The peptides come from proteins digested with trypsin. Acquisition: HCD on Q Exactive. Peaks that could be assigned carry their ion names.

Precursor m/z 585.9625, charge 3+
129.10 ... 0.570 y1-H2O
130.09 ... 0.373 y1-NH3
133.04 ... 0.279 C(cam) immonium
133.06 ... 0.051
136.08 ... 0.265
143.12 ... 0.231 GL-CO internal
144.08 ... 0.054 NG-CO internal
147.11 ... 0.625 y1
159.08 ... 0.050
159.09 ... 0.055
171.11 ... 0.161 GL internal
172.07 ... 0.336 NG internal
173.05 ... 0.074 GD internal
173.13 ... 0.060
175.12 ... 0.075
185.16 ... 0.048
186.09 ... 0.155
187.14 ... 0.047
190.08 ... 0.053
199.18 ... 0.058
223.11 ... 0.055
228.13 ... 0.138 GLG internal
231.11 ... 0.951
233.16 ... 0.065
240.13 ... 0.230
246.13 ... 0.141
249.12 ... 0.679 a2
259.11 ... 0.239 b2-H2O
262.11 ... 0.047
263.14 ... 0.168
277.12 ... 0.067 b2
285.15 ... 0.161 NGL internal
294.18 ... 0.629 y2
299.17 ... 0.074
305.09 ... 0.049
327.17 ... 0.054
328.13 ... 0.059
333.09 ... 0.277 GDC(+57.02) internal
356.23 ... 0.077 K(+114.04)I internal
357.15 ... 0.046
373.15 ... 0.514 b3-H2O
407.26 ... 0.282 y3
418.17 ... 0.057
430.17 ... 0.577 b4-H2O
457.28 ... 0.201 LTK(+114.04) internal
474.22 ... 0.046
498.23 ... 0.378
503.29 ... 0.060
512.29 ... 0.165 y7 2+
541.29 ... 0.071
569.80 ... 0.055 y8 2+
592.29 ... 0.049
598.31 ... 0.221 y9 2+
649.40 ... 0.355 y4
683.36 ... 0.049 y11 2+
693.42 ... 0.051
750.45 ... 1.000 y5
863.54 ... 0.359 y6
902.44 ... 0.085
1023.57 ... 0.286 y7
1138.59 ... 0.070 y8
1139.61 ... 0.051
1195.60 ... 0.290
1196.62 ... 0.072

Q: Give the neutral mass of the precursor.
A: 1754.866 Da = 3 × (m/z − 1.00728).

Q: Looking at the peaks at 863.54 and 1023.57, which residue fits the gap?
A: The two peaks differ by 160.03; this matches cysteine (C) with carbamidomethylation, residue mass 160.03.

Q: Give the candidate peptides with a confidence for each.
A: EFNGLGDC(+57.02)LTK(+114.04)IFK - 99%

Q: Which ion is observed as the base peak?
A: m/z 750.45 is labelled y5, which refers to the last 5 residues (TKIFK), charge 1+.

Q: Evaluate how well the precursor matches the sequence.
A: The calculated value is m/z 585.9627, and the resulting error is -0.3 ppm.